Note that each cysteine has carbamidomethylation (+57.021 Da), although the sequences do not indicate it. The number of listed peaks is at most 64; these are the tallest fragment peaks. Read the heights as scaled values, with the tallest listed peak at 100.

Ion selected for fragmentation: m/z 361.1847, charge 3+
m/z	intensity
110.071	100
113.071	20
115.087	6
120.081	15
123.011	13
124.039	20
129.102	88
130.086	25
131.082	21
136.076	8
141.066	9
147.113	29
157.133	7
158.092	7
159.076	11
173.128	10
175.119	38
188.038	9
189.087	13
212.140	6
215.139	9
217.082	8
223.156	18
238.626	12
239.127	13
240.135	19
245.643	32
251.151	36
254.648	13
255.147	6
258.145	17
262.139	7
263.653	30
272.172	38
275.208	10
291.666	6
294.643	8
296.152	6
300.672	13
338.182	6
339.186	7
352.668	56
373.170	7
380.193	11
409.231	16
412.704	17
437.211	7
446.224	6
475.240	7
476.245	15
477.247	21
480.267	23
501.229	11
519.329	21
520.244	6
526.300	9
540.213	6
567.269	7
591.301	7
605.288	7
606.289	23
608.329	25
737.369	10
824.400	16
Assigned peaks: y1 +R = 175.119, y2 +P = 272.172, y3 +H = 409.231, y4 +A = 480.267, y5 +Q = 608.329, y6 +E = 737.369, y7 +S = 824.400, y7^2 = 412.704, b2 +GT = 159.076, b3 +V = 258.145, y1-NH3 = 158.092, y2-NH3 = 255.147, y5-NH3 = 591.301, y5-NH3^2 = 296.152, b2-H2O = 141.066, b3-H2O = 240.135, a2 = 131.082, H immonium = 110.071
Assignment: GTVSEQAHPR (0.99)
Modified residues: none | Formula: C44H72N16O16 | Calculated mass: 1080.5312 Da | Precursor mass error: +1.0 ppm | Share of listed intensity explained: 35% | Bonds covered: 8 of 9 | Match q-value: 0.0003 | Precursor neutral mass: 1080.532 Da | Residues the ladder does not order: G1-T2

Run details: Protein digestion was performed with trypsin. Spectra were recorded on Orbitrap Exploris 480 using HCD fragmentation.